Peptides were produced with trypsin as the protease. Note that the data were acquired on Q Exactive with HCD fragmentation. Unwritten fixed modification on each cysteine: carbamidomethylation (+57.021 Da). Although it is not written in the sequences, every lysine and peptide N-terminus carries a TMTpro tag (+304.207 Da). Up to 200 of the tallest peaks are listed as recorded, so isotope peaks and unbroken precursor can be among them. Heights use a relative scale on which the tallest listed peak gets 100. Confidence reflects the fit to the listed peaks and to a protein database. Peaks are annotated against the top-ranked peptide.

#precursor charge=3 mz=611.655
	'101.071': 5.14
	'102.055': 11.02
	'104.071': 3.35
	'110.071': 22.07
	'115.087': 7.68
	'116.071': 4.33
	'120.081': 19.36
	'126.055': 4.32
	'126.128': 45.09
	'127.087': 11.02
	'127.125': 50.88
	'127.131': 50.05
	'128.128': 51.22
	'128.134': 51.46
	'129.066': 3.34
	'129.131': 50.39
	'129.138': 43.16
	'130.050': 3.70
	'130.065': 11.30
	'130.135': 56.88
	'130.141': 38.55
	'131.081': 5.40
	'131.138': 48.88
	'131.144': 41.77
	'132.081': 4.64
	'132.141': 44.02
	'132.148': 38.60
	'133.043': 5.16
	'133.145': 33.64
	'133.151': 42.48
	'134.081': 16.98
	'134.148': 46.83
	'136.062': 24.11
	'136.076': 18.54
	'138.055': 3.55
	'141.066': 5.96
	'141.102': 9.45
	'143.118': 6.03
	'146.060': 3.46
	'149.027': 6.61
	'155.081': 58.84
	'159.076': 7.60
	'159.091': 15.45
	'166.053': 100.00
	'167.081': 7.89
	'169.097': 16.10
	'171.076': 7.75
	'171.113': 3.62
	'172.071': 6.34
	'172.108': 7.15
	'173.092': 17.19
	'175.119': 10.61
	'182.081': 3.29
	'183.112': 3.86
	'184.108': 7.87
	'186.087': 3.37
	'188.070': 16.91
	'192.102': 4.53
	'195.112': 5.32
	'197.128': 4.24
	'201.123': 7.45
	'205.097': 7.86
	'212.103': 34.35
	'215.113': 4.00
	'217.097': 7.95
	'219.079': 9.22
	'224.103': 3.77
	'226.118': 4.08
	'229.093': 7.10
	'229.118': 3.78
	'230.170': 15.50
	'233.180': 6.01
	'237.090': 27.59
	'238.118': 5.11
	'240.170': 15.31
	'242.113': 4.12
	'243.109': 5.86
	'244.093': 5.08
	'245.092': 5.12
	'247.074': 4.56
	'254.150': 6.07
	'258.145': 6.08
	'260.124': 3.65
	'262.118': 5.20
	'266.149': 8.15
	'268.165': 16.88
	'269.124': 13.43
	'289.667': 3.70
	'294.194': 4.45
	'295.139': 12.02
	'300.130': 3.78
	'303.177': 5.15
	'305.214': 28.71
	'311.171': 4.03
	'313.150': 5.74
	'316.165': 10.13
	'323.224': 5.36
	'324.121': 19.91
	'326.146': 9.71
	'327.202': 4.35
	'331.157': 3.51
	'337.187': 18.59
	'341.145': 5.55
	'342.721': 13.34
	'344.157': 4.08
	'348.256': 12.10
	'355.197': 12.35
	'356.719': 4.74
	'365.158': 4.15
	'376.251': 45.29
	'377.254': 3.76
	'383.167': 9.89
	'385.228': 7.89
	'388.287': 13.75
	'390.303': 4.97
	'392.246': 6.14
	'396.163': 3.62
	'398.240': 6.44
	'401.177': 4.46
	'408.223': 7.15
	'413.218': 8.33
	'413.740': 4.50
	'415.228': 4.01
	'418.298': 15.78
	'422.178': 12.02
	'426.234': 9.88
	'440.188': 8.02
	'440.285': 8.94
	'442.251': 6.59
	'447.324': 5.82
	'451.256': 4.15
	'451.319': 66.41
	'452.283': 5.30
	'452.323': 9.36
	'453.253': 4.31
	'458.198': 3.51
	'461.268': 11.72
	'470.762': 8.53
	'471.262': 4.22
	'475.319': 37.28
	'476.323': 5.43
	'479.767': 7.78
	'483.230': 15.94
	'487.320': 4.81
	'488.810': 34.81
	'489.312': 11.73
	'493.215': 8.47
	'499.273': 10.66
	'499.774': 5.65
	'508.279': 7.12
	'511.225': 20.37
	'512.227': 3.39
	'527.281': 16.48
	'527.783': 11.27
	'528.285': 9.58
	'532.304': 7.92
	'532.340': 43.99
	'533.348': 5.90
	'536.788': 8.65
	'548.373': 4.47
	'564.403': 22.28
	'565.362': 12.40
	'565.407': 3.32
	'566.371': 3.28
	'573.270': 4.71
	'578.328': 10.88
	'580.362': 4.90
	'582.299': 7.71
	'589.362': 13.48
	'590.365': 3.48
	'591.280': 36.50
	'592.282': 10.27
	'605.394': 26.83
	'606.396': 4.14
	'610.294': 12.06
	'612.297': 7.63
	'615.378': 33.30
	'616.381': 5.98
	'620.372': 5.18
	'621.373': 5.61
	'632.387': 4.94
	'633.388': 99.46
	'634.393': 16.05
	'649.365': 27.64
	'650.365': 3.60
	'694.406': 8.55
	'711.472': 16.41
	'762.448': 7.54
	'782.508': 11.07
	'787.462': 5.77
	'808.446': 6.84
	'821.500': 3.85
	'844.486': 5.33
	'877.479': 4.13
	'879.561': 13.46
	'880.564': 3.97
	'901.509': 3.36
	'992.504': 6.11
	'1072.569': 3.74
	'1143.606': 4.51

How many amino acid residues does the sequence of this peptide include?
A total of 19 residues.

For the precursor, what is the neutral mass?
1831.943 Da. Working: subtract the proton mass 1.00728 from the m/z, then multiply by 3.

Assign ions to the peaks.
166.053  y1
633.388  b4
130.135  reporter ion
128.134  reporter ion
128.128  reporter ion
127.125  reporter ion
129.131  reporter ion
127.131  reporter ion
131.138  reporter ion
134.148  reporter ion
376.251  b1
126.128  reporter ion
132.141  reporter ion
532.340  b3
129.138  reporter ion
133.151  reporter ion
131.144  reporter ion
132.148  reporter ion
130.141  reporter ion
475.319  b2
591.280  y6
212.103  int. PGG
133.145  reporter ion
615.378  b4-H2O
305.214  whole tag
237.090  y2
605.394  a4
324.121  y3
173.092  y2-CH4SO
268.165  int. AVP
527.281  y6-CH4SO
634.393  b4+i
269.124  int. PGGG
355.197  int. VGTP
348.256  a1
102.055  y1-CH4SO
592.282  y6+i
383.167  int. PGGGGG
426.234  int. PGISA
326.146  int. PGGGG
528.285  y6-CH4SO+i
219.079  y2-H2O
229.093  int. GGGG
172.071  int. GGG
258.145  int. VGT
254.150  int. VPG
616.381  b4-H2O+i
533.348  b3+i
243.109  int. GGGA
447.324  a2
787.462  b6
313.150  int. GTPG
476.323  b2+i
844.486  b7
573.270  y6-H2O
1143.606  b12
606.396  a4+i
377.254  b1+i
1072.569  b11
260.124  y3-CH4SO
186.087  int. GGA
901.509  b8

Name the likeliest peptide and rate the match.
AVGTPGGGGGGAVPGISAM[+15.9949]
ID confidence: 99%